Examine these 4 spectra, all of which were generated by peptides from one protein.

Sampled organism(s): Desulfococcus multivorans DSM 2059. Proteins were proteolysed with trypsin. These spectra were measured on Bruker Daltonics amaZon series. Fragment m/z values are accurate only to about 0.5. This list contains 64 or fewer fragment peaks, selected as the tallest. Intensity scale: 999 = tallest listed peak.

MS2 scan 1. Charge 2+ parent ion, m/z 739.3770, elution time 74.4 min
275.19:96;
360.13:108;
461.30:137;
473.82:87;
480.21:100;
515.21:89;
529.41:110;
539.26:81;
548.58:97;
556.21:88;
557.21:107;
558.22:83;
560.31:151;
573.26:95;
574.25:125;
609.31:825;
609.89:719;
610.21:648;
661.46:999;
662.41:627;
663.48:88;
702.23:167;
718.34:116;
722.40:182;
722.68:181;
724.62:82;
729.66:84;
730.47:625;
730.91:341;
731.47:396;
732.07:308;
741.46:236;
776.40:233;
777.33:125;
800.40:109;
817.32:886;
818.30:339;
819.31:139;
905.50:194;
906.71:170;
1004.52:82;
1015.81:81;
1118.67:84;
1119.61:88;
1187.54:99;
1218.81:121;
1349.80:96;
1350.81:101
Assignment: MEVNVEDLSSVKK
Match probability: 99%
Peak labels:
275.19:96 y(2);
360.13:108 b(3);
461.30:137 y(4);
473.82:87 unassigned;
480.21:100 unassigned;
515.21:89 unassigned;
529.41:110 unassigned;
539.26:81 unassigned;
548.58:97 unassigned;
556.21:88 b(5)-NH3;
557.21:107 unassigned;
558.22:83 unassigned;
560.31:151 y(10)^2+;
573.26:95 b(5);
574.25:125 unassigned;
609.31:825 y(11)^2+;
609.89:719 unassigned;
610.21:648 unassigned;
661.46:999 y(6);
662.41:627 unassigned;
663.48:88 unassigned;
702.23:167 b(6);
718.34:116 unassigned;
722.40:182 unassigned;
722.68:181 unassigned;
724.62:82 unassigned;
729.66:84 unassigned;
730.47:625 parent-H2O^2+;
730.91:341 unassigned;
731.47:396 unassigned;
732.07:308 unassigned;
741.46:236 unassigned;
776.40:233 y(7);
777.33:125 y(7) M+1;
800.40:109 b(7)-NH3;
817.32:886 b(7);
818.30:339 b(7) M+1;
819.31:139 unassigned;
905.50:194 y(8);
906.71:170 unassigned;
1004.52:82 y(9);
1015.81:81 unassigned;
1118.67:84 y(10);
1119.61:88 unassigned;
1187.54:99 unassigned;
1218.81:121 unassigned;
1349.80:96 unassigned;
1350.81:101 unassigned

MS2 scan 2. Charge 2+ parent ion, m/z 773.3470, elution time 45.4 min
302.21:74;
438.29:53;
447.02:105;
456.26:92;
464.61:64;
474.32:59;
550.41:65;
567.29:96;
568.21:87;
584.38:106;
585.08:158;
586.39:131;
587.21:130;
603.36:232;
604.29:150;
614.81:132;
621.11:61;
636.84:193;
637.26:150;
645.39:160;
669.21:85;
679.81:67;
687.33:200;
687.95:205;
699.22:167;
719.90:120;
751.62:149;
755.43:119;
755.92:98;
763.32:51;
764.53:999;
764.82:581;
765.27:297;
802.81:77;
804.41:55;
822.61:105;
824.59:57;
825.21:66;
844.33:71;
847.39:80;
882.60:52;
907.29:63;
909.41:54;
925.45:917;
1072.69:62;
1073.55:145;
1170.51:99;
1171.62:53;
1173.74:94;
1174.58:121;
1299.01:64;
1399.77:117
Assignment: TATVTFPEDHANDK
Match probability: 99%
Peak labels:
302.21:74 unassigned;
438.29:53 unassigned;
447.02:105 y(4);
456.26:92 b(5)-H2O;
464.61:64 unassigned;
474.32:59 b(5);
550.41:65 b(10)^2+;
567.29:96 y(5)-NH3;
568.21:87 unassigned;
584.38:106 y(5);
585.08:158 unassigned;
586.39:131 unassigned;
587.21:130 unassigned;
603.36:232 b(6)-H2O;
604.29:150 unassigned;
614.81:132 unassigned;
621.11:61 unassigned;
636.84:193 y(11)^2+;
637.26:150 unassigned;
645.39:160 unassigned;
669.21:85 unassigned;
679.81:67 unassigned;
687.33:200 y(12)^2+;
687.95:205 unassigned;
699.22:167 y(6);
719.90:120 unassigned;
751.62:149 unassigned;
755.43:119 unassigned;
755.92:98 unassigned;
763.32:51 unassigned;
764.53:999 parent-H2O^2+;
764.82:581 unassigned;
765.27:297 unassigned;
802.81:77 unassigned;
804.41:55 unassigned;
822.61:105 unassigned;
824.59:57 unassigned;
825.21:66 unassigned;
844.33:71 unassigned;
847.39:80 b(8);
882.60:52 unassigned;
907.29:63 y(8)-H2O;
909.41:54 unassigned;
925.45:917 y(8);
1072.69:62 y(9);
1073.55:145 unassigned;
1170.51:99 b(11);
1171.62:53 b(11) M+1;
1173.74:94 y(10);
1174.58:121 unassigned;
1299.01:64 unassigned;
1399.77:117 b(13)

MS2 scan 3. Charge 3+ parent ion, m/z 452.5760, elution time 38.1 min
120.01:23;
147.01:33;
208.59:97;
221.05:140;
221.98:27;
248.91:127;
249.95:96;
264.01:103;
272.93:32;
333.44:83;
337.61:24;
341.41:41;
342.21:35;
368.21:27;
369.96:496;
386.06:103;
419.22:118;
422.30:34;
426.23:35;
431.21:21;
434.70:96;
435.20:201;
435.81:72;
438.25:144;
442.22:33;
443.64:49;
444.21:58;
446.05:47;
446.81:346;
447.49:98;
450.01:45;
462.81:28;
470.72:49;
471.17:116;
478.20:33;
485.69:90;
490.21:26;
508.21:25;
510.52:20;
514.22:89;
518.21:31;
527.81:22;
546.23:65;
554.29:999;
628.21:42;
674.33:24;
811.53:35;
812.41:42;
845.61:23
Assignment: TFHQPAEEIRK
Match probability: 99%
Peak labels:
120.01:23 immonium F;
147.01:33 y(1);
208.59:97 y(3)^2+;
221.05:140 a(2);
221.98:27 unassigned;
248.91:127 b(2);
249.95:96 unassigned;
264.01:103 unassigned;
272.93:32 unassigned;
333.44:83 unassigned;
337.61:24 y(5)^2+;
341.41:41 unassigned;
342.21:35 unassigned;
368.21:27 unassigned;
369.96:496 y(9)^3+;
386.06:103 b(3);
419.22:118 y(10)^3+;
422.30:34 unassigned;
426.23:35 unassigned;
431.21:21 unassigned;
434.70:96 unassigned;
435.20:201 unassigned;
435.81:72 unassigned;
438.25:144 unassigned;
442.22:33 unassigned;
443.64:49 unassigned;
444.21:58 unassigned;
446.05:47 unassigned;
446.81:346 parent-H2O^3+;
447.49:98 unassigned;
450.01:45 unassigned;
462.81:28 unassigned;
470.72:49 unassigned;
471.17:116 b(8)^2+;
478.20:33 unassigned;
485.69:90 y(8)^2+;
490.21:26 unassigned;
508.21:25 unassigned;
510.52:20 unassigned;
514.22:89 b(4);
518.21:31 unassigned;
527.81:22 unassigned;
546.23:65 unassigned;
554.29:999 y(9)^2+;
628.21:42 unassigned;
674.33:24 y(5);
811.53:35 unassigned;
812.41:42 unassigned;
845.61:23 unassigned

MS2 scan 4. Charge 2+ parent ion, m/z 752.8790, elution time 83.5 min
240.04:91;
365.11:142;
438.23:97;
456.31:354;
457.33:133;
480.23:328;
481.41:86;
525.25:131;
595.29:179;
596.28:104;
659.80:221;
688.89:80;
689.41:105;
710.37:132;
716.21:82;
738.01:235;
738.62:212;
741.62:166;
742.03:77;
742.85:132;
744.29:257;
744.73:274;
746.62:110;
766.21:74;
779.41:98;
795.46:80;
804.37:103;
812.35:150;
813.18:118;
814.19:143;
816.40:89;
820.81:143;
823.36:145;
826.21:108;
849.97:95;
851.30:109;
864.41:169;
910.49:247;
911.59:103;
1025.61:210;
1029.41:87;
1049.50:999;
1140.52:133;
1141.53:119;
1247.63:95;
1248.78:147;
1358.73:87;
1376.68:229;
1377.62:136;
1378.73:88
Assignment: KEVVPEIDDDFAK
Match probability: 99%
Peak labels:
240.04:91 unassigned;
365.11:142 y(3);
438.23:97 b(4)-H2O;
456.31:354 b(4);
457.33:133 b(4) M+1;
480.23:328 y(4);
481.41:86 y(4) M+1;
525.25:131 y(9)^2+ or a(5);
595.29:179 y(5);
596.28:104 unassigned;
659.80:221 unassigned;
688.89:80 y(12)^2+;
689.41:105 unassigned;
710.37:132 y(6);
716.21:82 unassigned;
738.01:235 unassigned;
738.62:212 unassigned;
741.62:166 unassigned;
742.03:77 unassigned;
742.85:132 unassigned;
744.29:257 unassigned;
744.73:274 unassigned;
746.62:110 unassigned;
766.21:74 unassigned;
779.41:98 unassigned;
795.46:80 b(7);
804.37:103 unassigned;
812.35:150 unassigned;
813.18:118 unassigned;
814.19:143 unassigned;
816.40:89 unassigned;
820.81:143 unassigned;
823.36:145 y(7);
826.21:108 unassigned;
849.97:95 unassigned;
851.30:109 unassigned;
864.41:169 unassigned;
910.49:247 b(8);
911.59:103 b(8) M+1;
1025.61:210 b(9);
1029.41:87 unassigned;
1049.50:999 y(9);
1140.52:133 b(10);
1141.53:119 b(10) M+1;
1247.63:95 y(11);
1248.78:147 unassigned;
1358.73:87 b(12);
1376.68:229 y(12);
1377.62:136 y(12) M+1;
1378.73:88 unassigned

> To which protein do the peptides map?
Trigger factor (tig, S7UND9).

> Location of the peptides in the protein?
MEVNVEDLSSVKK (1-13), TATVTFPEDHANDK (215-228), KEVVPEIDDDFAK (245-257), TFHQPAEEIRK (385-395).

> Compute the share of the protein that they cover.
The sequence coverage is 51 of 443 residues, equal to 12%.